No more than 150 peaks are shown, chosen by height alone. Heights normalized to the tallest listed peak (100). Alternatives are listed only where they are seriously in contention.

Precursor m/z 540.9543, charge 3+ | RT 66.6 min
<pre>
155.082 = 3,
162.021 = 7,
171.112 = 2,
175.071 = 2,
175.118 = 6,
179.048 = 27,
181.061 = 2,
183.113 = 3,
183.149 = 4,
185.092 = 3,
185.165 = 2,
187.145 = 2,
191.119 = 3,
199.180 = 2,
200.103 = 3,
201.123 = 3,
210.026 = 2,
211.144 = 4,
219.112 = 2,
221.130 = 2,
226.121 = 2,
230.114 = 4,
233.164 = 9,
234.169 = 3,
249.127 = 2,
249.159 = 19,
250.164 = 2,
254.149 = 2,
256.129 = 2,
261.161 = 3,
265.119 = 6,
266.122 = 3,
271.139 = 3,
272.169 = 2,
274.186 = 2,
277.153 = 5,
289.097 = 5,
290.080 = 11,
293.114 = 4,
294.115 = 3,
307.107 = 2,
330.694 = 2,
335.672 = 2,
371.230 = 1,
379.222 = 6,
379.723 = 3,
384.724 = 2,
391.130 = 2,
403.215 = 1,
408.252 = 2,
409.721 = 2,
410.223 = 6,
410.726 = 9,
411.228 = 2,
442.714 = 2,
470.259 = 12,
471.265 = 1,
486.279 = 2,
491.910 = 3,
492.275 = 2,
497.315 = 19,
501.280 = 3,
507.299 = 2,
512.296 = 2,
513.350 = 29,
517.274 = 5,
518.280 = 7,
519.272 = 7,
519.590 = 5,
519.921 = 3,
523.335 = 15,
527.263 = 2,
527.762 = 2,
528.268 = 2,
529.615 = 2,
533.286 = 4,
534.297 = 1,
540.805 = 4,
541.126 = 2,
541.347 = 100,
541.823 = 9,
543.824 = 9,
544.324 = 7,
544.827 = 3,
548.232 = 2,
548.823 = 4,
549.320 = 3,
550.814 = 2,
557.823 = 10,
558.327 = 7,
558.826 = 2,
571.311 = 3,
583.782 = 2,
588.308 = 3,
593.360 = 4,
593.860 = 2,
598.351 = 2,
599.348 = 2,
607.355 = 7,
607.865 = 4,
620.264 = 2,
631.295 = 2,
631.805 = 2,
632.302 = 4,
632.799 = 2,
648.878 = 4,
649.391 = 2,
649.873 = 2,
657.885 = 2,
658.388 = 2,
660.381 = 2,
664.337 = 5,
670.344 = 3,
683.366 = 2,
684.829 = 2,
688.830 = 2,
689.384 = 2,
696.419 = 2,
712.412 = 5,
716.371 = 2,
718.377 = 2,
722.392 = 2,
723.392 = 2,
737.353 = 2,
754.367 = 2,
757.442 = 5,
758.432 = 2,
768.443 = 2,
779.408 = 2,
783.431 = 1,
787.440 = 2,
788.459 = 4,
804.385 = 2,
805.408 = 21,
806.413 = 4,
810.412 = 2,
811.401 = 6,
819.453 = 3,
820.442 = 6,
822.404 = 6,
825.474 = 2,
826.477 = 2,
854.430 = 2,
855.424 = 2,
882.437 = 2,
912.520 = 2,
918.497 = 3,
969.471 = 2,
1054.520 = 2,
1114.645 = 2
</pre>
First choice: RSNKPLFTGLVTQC[+57.0215] - 90%
Precursor mass error: -2.6 ppm | Backbone bonds with an ion: 7 of 13 | Neutral mass: 1619.841 Da
Fragment matches: y_1 (179.05) | y_2-H2O (289.10) | y_2-NH3 (290.08) | y_2 (307.11) | y_3-NH3 (391.13) | b_4 (486.28) | b_9-H2O²⁺ (492.28) | b_9²⁺ (501.28) | b_10²⁺ (557.82) | b_10²⁺ M+1 (558.33) | b_10²⁺ M+2 (558.83) | b_11-H2O²⁺ (598.35) | b_11²⁺ (607.36) | b_12-H2O²⁺ (648.88) | b_12²⁺ (657.89) | b_12²⁺ M+1 (658.39) | b_6 (696.42) | b_7-H2O (825.47) | b_7-H2O M+1 (826.48) | b_10 (1114.65)

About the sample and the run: This sample is of Cricetulus griseus origin. Recorded for this sample: strain: CHO-K1 (monoclonal antibody producing); material: cells; medium: SFM-II; treatment: 37 °C (no shift). Enzymatic digestion was performed using trypsin. MS/MS on Orbitrap Eclipse, fragmentation by HCD.